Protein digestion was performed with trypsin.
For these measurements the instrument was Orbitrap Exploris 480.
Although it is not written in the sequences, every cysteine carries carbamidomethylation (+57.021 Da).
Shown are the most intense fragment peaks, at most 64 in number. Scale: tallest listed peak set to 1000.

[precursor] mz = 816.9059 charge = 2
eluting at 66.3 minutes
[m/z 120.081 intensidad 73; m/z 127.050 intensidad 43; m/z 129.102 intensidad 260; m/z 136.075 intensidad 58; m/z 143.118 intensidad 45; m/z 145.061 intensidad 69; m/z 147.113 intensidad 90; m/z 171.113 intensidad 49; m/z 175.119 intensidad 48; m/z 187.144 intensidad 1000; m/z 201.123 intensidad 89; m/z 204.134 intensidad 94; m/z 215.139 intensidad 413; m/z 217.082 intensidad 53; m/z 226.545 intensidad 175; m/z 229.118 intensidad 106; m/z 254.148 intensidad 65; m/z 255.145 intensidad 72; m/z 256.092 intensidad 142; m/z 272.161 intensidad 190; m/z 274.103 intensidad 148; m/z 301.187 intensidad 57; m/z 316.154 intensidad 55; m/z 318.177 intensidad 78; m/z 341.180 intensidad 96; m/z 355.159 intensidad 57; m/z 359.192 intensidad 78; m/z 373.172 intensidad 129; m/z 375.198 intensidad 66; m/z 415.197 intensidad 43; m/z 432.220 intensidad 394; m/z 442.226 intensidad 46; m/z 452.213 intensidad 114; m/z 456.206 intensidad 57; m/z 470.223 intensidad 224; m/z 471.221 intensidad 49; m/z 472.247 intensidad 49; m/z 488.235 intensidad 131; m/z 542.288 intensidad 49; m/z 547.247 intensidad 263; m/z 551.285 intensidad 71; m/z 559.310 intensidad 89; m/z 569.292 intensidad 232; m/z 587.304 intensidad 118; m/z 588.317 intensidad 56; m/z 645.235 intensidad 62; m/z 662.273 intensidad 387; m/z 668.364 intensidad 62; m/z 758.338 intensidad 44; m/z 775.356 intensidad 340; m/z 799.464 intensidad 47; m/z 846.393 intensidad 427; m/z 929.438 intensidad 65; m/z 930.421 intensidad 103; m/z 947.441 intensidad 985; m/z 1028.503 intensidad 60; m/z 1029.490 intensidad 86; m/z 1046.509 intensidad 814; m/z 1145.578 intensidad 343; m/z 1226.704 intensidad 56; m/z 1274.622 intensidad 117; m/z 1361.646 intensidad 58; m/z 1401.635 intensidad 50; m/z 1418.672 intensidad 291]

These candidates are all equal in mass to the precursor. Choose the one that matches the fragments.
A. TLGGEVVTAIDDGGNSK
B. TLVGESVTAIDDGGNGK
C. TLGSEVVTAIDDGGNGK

C
The matched b and y ions number 5 for A, 14 for B and 20 for C.

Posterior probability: 99%
Ions assigned: internal-GS-H2O at 127.050, y1-H2O+ at 129.102, internal-LG-CO at 143.118, internal-GS at 145.061, y1+ at 147.113, internal-LG at 171.113, a2+ at 187.144, internal-VT at 201.123, y2+ at 204.134, b2+ at 215.139, internal-SE at 217.082, internal-EV at 229.118, b3-H2O+ at 254.148, internal-GSE-H2O at 256.092, b3+ at 272.161, internal-GSE at 274.103, y3+ at 318.177, b4-H2O+ at 341.180, b4+ at 359.192, internal-GSEV at 373.172, y4+ at 375.198, y5-NH3+ at 415.197, y5+ at 432.220, b5-H2O+ at 470.223, b5+ at 488.235, y6+ at 547.247, a6+ at 559.310, b6-H2O+ at 569.292, b6+ at 587.304, y7+ at 662.273, b7-H2O+ at 668.364, y8-NH3+ at 758.338, y8+ at 775.356, y9+ at 846.393, y10-H2O+ at 929.438, y10-NH3+ at 930.421, y10+ at 947.441, y11-H2O+ at 1028.503, y11-NH3+ at 1029.490, y11+ at 1046.509, y12+ at 1145.578, y13+ at 1274.622, y14+ at 1361.646, y15-NH3+ at 1401.635, y15+ at 1418.672